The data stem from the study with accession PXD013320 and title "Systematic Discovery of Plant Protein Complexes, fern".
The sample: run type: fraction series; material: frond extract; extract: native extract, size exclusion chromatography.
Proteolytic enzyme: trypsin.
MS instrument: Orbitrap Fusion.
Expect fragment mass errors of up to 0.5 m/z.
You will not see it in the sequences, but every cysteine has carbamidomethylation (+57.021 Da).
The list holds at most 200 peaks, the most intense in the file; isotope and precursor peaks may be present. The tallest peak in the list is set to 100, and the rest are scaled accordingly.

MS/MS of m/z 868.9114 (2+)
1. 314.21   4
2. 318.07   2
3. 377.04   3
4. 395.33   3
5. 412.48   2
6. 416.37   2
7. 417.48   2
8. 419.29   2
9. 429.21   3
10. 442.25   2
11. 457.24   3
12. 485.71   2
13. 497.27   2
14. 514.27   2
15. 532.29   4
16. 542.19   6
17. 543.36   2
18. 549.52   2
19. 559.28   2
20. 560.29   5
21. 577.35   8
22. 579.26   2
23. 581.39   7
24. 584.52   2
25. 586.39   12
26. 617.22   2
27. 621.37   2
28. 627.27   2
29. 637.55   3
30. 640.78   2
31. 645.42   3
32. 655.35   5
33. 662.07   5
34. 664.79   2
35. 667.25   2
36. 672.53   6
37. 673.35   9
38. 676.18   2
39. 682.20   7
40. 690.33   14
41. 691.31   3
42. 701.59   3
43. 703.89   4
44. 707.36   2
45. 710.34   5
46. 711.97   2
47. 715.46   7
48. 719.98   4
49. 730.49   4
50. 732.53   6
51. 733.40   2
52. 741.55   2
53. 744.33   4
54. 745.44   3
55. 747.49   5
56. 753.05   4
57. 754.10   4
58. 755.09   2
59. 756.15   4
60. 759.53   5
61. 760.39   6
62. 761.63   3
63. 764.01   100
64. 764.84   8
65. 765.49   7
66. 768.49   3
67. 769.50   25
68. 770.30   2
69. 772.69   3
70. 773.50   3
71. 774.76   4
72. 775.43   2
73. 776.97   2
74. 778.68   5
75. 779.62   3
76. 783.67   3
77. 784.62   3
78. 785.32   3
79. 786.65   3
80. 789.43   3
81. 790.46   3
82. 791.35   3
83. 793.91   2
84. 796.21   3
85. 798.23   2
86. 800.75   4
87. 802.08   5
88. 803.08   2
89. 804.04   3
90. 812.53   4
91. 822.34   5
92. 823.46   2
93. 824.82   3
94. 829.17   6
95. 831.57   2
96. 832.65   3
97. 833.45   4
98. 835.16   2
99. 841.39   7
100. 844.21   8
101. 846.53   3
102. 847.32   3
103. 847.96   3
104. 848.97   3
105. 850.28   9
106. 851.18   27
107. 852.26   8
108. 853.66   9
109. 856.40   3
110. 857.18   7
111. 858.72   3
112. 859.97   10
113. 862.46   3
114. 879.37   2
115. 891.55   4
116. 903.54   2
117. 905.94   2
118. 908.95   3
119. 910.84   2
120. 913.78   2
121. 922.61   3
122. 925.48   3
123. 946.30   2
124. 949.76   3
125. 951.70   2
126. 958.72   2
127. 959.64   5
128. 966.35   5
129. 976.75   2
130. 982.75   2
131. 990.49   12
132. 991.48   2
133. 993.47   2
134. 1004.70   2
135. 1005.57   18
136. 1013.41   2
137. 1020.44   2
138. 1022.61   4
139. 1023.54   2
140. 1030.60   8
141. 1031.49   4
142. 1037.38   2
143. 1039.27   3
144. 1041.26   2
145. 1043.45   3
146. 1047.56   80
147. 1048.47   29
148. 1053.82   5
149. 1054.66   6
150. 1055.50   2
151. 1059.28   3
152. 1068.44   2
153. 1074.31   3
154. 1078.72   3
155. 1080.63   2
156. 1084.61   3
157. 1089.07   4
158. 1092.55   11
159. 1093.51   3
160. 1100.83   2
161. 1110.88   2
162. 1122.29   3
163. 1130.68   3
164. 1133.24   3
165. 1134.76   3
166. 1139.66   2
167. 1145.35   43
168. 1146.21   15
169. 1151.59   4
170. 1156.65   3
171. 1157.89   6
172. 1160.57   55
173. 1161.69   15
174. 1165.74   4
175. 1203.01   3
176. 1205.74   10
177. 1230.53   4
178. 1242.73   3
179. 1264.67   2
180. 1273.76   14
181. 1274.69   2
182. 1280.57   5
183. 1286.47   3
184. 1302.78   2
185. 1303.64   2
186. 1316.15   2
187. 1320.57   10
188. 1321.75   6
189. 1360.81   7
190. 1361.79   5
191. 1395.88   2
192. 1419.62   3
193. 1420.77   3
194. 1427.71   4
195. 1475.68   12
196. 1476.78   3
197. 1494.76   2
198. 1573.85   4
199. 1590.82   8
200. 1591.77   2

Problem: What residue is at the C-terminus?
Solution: Lysine (K).

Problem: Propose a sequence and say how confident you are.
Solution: FNDSLLGQFEEFYK - 0.99

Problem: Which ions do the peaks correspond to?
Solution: y3 = 457.24, y4 = 586.39, y5 = 715.46, y6 = 862.46, y7 = 990.49, y8 = 1047.56, y9 = 1160.57, y10 = 1273.76, y11 = 1360.81, y12 = 1475.68, b5 = 577.35, b6 = 690.33, b7 = 747.49, b9 = 1022.61, b10 = 1151.59, b11 = 1280.57, b12 = 1427.71, b13 = 1590.82, b5-H2O = 559.28, b5-NH3 = 560.29, b6-NH3 = 673.35, b9-NH3 = 1005.57, p-H2O^2 = 859.97, b6 isotope = 691.31, y7 isotope = 991.48, b9 isotope = 1023.54, y8 isotope = 1048.47, y9 isotope = 1161.69, y10 isotope = 1274.69, y11 isotope = 1361.79, y12 isotope = 1476.78, b13 isotope = 1591.77

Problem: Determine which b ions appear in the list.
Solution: b5, b6, b7, b9, b10, b11, b12 and b13.

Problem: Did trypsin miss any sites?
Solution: No.

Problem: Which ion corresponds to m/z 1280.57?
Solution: The ion observed at m/z 1280.57 is b11. It represents the first 11 residues (FNDSLLGQFEE), charge 1+.

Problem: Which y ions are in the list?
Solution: y3, y4, y5, y6, y7, y8, y9, y10, y11 and y12.